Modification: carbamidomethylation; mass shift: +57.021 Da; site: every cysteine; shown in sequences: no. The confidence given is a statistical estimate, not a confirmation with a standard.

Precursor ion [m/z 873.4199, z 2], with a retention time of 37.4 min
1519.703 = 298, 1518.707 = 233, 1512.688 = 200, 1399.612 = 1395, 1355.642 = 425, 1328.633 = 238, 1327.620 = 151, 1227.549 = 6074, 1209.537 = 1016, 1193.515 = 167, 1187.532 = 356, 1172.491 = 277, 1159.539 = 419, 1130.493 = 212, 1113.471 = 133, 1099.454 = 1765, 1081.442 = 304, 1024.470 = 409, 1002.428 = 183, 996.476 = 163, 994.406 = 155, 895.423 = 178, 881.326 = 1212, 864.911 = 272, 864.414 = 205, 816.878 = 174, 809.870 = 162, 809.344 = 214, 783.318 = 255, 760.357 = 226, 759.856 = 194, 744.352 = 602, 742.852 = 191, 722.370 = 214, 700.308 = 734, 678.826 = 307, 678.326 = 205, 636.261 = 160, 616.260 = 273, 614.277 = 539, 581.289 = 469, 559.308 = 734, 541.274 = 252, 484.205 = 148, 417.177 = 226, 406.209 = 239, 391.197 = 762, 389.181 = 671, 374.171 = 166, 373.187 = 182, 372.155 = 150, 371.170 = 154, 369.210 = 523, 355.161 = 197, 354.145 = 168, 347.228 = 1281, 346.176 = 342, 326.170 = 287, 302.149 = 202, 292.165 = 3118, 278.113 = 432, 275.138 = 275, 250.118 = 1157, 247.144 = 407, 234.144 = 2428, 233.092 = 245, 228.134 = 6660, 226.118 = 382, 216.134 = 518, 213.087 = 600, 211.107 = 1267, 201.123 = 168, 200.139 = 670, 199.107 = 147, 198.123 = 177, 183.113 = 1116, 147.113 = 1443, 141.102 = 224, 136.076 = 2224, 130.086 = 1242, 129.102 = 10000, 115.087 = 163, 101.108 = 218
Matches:
#1 LNYKPQEEYPDLSK and a sodium ion in place of a proton (+21.982 Da), position not fixed by the fragments [highly likely]
Protein: Creatine kinase M-type (Ckm, P07310); Position in protein: 12-25; Observed mass: 1744.825 Da
Assignments: 147.11 is y1, 234.14 is y2, 347.23 is y3, 559.31 is y5, 722.37 is y6, 1002.43 is y8, 1130.49 is y9, 1227.55 is y10, 614.28 is y10²⁺, 1355.64 is y11, 678.33 is y11²⁺, 1518.71 is y12, 759.86 is y12²⁺, 816.88 is y13²⁺, 228.13 is b2, 391.20 is b3, 895.42 is b7, 1024.47 is b8, 1187.53 is b9, 1399.61 is b11, 700.31 is b11²⁺, 1512.69 is b12, 129.10 is y1-H2O, 130.09 is y1-NH3, 216.13 is y2-H2O, 1113.47 is y9-NH3, 1209.54 is y10-H2O, 211.11 is b2-NH3, 373.19 is b3-H2O, 374.17 is b3-NH3, 200.14 is a2, 996.48 is a8, 1159.54 is a9, 864.41 is precursor-H2O²⁺, 864.91 is precursor-NH3²⁺, 183.11 is internal-LS-H2O, 198.12 is internal-PQ-CO, 201.12 is internal-LS, 213.09 is internal-PD, 226.12 is internal-PQ, 250.12 is internal-NY-CO, 278.11 is internal-NY, 292.17 is internal-YK, 326.17 is internal-PDL, 406.21 is internal-NYK, 101.11 is K immonium, 136.08 is Y immonium, 678.83 is y11²⁺ iso1, 760.36 is y12²⁺ iso1, 1519.70 is y12 iso1

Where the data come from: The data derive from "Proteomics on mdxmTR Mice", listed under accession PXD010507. Taxonomy: Mus musculus. Experimental condition: strain: mdxmTR; material: skeletal muscle. Proteolysis: trypsin. Instrument used: Q Exactive.